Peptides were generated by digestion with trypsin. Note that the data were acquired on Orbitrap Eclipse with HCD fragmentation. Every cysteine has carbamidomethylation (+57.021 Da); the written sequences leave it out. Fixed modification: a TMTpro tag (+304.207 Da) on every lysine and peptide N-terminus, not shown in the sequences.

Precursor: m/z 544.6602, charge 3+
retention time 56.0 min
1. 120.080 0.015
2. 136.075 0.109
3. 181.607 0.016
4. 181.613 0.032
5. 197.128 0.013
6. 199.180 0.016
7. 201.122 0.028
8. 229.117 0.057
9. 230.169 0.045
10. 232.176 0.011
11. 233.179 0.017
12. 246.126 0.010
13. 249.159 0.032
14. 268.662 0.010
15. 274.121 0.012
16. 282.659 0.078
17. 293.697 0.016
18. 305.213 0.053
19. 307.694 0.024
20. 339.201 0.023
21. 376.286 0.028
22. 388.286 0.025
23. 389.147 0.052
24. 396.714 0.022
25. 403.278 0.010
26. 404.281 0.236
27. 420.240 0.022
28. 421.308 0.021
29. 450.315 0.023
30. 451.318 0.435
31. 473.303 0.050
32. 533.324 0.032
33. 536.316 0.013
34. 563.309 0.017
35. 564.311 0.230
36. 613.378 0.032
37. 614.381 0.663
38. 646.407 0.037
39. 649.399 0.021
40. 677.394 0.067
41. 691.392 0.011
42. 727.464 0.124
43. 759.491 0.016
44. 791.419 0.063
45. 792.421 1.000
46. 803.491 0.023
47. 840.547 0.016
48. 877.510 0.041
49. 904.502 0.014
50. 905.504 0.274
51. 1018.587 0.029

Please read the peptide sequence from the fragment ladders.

Precursor at m/z 544.6602 and 3+, hence neutral mass 1630.959 Da.

y series read C-terminus first; origin at water plus a proton (19.018):
y1 451.318: +432.300 = K(+304.21)
y2 614.381: +163.063 = Y
y3 727.464: +113.083 = L/I
y4 840.547: +113.083 = L/I
Gap from the last y ion to MH+: 791.42 = unidentified residues

b-ion ladder, read starting at the N-terminus, from a single proton (1.007):
b1 404.281: +403.274 = V with the terminal +304.21
b2 564.311: +160.030 = C(+57.02)
b3 677.394: +113.083 = L/I
b4 792.421: +115.027 = D
b5 905.504: +113.083 = L/I
b6 1018.587: +113.083 = L/I
Interval from the last b ion to the full peptide (MH+ less H2O): 595.37 = tentatively K(+304.21) + Y, order unknown

Match: VCLDIIYK, calculated mass 1630.961 Da. The steps do not tell L from I, so the letters chosen there are not shown by the ladders.

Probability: 0.99
Annotation: 792.42 b4; 614.38 y2; 451.32 y1; 905.50 b5; 404.28 b1; 564.31 b2; 727.46 y3; 136.08 imm. Y; 677.39 b3; 229.12 internal-LD; 305.21 tag ion; 389.15 internal-CLD; 877.51 a5; 1018.59 b6; 201.12 internal-LD-28; 376.29 a1; 307.69 y2^2; 649.40 a3; 840.55 y4; 536.32 a2; 274.12 internal-CL; 246.13 internal-CL-28